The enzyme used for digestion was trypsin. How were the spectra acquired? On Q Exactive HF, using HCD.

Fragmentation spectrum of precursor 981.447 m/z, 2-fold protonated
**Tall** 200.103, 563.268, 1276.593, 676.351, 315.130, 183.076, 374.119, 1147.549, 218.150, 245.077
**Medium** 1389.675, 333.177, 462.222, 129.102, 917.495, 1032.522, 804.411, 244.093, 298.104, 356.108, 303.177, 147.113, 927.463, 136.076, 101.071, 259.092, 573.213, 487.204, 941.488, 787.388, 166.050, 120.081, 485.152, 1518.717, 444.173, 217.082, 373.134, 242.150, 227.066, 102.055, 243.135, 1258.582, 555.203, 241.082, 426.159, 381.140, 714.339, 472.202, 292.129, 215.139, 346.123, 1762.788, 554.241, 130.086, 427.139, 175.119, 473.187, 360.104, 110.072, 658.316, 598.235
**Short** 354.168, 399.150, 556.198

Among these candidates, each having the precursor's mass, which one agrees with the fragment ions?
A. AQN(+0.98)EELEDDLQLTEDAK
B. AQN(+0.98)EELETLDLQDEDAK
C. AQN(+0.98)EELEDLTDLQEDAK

A; AQN(+0.98)EELEDDLQLTEDAK. Matched b and y fragment ions: 18 for A, 13 for B and 14 for C.

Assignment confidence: high
Annotated peaks: b(2) 200.10, y(5) 563.27, y(11) 1276.59, y(6) 676.35, b(3) 315.13, b(2)-17 183.08, internal N(+0.98)EE 374.12, y(10) 1147.55, y(2) 218.15, internal N(+0.98)E 245.08, y(12) 1389.68, y(3) 333.18, y(4) 462.22, y(1)-18 129.10, y(8) 917.50, y(9) 1032.52, y(7) 804.41, internal QN(+0.98) 244.09, b(3)-17 298.10, internal N(+0.98)EE-18 356.11, y(1) 147.11, imm(Q) 101.07, internal EE 259.09, b(5) 573.21, internal N(+0.98)EEL 487.20, y(7)-17 787.39, y(13) 1518.72, b(4) 444.17, internal N(+0.98)E-28 217.08, internal QN(+0.98)E 373.13, internal LQ 242.15, internal N(+0.98)E-18 227.07, imm(E) 102.06, internal EL 243.14, y(11)-18 1258.58, b(5)-18 555.20, internal EE-18 241.08, b(4)-18 426.16, internal DDLQ 472.20, internal LT 215.14, internal TED 346.12, y(15) 1762.79, y(1)-17 130.09, internal LEDD 473.19, internal EDD 360.10